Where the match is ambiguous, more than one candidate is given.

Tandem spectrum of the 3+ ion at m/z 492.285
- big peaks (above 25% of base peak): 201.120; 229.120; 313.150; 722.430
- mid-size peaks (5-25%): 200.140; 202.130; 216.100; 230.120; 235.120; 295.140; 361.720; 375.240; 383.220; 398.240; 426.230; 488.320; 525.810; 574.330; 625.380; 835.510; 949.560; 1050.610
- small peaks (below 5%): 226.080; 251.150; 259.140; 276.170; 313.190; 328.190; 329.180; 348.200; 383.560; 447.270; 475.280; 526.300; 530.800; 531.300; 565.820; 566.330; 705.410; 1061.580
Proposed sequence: DLVPTNLPHLVTR
Confidence: 0.99
Modified residues: none
Elemental formula: C66H111N19O19
Theoretical neutral mass: 1473.8304 Da
Taxon: Rattus norvegicus
Observed mass: 1473.833 Da
Specificity: one end was not made by the enzyme
Stretches of unproven order: D1-L2, T12-R13
Peak labels: 201.120: a2; 722.430: y6; 229.120: b2; 313.150: internal-PTN; 295.140: internal-PTN-H2O; 949.560: y8; 361.720: y6²⁺; 488.320: y4; 216.100: internal-TN; 235.120: internal-PH; 1050.610: y9; 625.380: y5; 835.510: y7; 574.330: y10²⁺; 525.810: y9²⁺; 375.240: y3; 276.170: y2; 705.410: y6-NH3; 313.190: y5²⁺; 447.270: internal-PHLV; 328.190: b3; 565.820: y10-NH3²⁺; 329.180: internal-TNL; 251.150: internal-HL; 259.140: y2-NH3; 475.280: y8²⁺

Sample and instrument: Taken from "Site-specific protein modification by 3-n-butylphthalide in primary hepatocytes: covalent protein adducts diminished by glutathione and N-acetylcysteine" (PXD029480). Material from Rattus norvegicus was analysed. Proteins were proteolysed with trypsin. Data acquired on Q Exactive HF-X.